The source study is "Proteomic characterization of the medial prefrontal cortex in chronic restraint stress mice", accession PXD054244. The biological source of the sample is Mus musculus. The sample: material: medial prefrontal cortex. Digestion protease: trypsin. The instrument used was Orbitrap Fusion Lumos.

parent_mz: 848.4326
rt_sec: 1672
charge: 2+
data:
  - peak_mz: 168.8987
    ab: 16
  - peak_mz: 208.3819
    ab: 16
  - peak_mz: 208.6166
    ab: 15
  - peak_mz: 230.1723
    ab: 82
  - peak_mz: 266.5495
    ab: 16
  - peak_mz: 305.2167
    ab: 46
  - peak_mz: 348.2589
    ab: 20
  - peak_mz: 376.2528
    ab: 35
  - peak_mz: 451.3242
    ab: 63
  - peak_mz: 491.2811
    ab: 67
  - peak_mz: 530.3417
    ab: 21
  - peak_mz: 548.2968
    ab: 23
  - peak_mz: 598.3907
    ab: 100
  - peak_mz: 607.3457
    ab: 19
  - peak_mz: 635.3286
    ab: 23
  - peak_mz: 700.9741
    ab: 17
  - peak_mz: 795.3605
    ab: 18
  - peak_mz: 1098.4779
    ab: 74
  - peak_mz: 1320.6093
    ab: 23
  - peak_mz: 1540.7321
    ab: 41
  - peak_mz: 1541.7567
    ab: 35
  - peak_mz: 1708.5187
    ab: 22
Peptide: (tmtpro)-ADGSC(cam)STDFK(tmtpro) (confidence 99%)
Mods: a TMTpro tag on the N-terminus, carbamidomethylation on C5 and a TMTpro tag on K10
Calculated monoisotopic mass: 1694.8431 Da
Precursor error: +4.5 ppm
Measured neutral mass: 1694.851 Da
Order not shown by the fragments: S6-D8
Interpreted peaks:
| m/z | ion |
|---|---|
| 305.2167 | whole tag |
| 348.2589 | a1 |
| 376.2528 | b1 |
| 451.3242 | y1 |
| 491.2811 | b2 |
| 548.2968 | b3 |
| 598.3907 | y2 |
| 635.3286 | b4 |
| 795.3605 | b5 |
| 1098.4779 | b8 |
| 1320.6093 | y9 |